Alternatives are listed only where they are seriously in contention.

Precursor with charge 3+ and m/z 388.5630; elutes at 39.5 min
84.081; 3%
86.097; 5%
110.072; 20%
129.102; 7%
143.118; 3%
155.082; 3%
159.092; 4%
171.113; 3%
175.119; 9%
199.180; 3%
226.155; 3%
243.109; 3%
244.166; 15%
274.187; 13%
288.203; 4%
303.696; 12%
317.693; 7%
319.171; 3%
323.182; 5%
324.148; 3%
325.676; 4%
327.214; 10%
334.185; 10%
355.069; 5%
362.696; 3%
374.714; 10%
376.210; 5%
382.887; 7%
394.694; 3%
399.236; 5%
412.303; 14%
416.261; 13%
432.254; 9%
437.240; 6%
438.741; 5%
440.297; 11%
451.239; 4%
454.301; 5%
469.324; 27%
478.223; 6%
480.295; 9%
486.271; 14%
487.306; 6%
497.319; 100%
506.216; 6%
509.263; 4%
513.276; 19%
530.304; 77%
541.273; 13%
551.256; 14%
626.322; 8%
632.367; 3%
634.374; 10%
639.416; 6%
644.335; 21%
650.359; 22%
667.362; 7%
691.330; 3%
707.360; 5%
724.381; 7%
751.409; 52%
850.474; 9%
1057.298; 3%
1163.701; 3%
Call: RLGLGHNQIR [confident, 99%]
Chemical formula: C49H86N20O13 | Precursor error: -1.0 ppm | Backbone bonds with an ion: 7 of 9 | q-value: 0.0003 | Organism: Mus musculus | Termini: one end was not made by the enzyme | Order taken from the database: R1-G3
Interpreted peaks:
ion	m/z
Imm-L/I	86.10
Imm-H	110.07
int(LG-CO)	143.12
int(LG)	171.11
y1	175.12
int(NQ)	243.11
y2	288.20
b6²⁺	317.69
b3	327.21
y5²⁺	334.19
y6²⁺	362.70
b7²⁺	374.71
precursor-NH3³⁺	382.89
y3-NH3	399.24
a4	412.30
y3	416.26
b8²⁺	438.74
b4	440.30
a5	469.32
b5-NH3	480.30
b5	497.32
y4-NH3	513.28
y4	530.30
b6	634.37
y5	667.36
y6-NH3	707.36
y6	724.38

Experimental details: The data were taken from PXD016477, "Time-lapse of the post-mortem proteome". Sample organism: Mus musculus. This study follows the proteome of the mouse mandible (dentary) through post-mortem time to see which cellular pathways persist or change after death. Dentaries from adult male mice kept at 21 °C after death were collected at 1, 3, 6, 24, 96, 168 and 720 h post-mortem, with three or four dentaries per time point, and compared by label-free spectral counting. Dentaries cleaned, crushed, HCl-demineralised; pellet resuspended in ammonium bicarbonate/DTT/urea, trypsin digested; nano-LC C18 120 min gradient on Q Exactive, DDA top-10, label-free spectral counting. Recorded for this sample: strain: CBB6F1; material: mandible (dentary); genotype: wild type; treatment: post-mortem at 21 °C; time: 24 h post-mortem. Protein digestion was performed with trypsin. Acquisition was done on Q Exactive.